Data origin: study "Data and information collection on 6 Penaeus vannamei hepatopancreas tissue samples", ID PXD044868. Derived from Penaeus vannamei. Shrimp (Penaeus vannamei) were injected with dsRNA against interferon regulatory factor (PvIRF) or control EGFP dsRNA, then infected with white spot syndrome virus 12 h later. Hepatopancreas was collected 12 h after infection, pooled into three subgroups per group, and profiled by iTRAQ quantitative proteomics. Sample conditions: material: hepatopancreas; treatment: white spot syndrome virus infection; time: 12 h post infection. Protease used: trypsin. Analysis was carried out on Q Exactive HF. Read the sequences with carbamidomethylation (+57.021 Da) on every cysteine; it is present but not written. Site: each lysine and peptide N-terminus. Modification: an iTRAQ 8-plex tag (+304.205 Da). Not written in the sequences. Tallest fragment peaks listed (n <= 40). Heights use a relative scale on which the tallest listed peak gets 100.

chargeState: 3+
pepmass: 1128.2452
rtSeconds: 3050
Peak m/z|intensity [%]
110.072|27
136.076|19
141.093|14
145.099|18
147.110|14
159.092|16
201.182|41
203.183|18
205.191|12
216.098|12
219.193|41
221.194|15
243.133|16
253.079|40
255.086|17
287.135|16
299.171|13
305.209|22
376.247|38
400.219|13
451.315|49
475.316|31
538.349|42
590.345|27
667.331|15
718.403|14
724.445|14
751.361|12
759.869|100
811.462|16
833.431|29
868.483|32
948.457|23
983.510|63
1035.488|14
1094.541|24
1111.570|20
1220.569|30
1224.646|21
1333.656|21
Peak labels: 451.315 y1 +K, 538.349 y2 +S, 811.462 y4 +SW, 868.483 y5 +G, 376.247 b1 +A, 475.316 b2 +V, 590.345 b3 +D, 718.403 b4 +Q, 833.431 b5 +D, 948.457 b6 +N(deam), 1035.488 b7 +S, 1220.569 b9 +GQ, 1333.656 b10 +I, 287.135 int(SQA), 299.171 int(GQI), 400.219 int(LSQA), 159.092 immonium W
Best candidate: AVDQDN(deam)SGQINALELSQALQNGSWSK
Chance of being right: 98%
Runners-up: n/a
Modifications: deamidation on N6
Calculated monoisotopic mass: 3381.7262 Da
Precursor mass error: -3.7 ppm
Cleavages seen: 13 of 25
Organism: Penaeus vannamei
Neutral mass: 3381.714 Da